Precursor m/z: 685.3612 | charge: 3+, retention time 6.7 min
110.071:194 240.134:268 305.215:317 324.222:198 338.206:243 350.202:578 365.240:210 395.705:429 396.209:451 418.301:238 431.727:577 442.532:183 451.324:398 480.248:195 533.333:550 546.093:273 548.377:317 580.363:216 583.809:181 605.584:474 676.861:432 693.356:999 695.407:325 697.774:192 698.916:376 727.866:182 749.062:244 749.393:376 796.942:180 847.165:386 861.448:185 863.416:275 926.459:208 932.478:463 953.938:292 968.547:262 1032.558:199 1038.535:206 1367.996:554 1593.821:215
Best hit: [+304.2071]-LDC[+57.0215]PAAVVDDNEK[+304.2071] (very high, 99%)
Molecular formula: C75[13C]14H146N18[15N]4O30S
Calculated mass: 2053.0647 Da
Intensity explained: 31%
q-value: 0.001
Protein: Nuclear receptor-interacting protein 3 (NRIP3, Q9NQ35)
Residues: 180-192
Organism: Homo sapiens
Identified fragments: 240.134 (internal PAA) | 305.215 (whole tag) | 396.209 (y(4)-H2O++) | 418.301 (b(1)) | 451.324 (y(1)) | 533.333 (b(2)) | 580.363 (y(2)) | 693.356 (b(3)) | 861.448 (b(5)) | 932.478 (b(6))

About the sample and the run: Taxon: Homo sapiens. Sample details: run type: fraction series; material: spinal cord tissue; extract: high-pH reversed-phase peptide fraction; fraction: 56. Enzyme: trypsin. Instrument = Orbitrap Astral; fragmentation = HCD.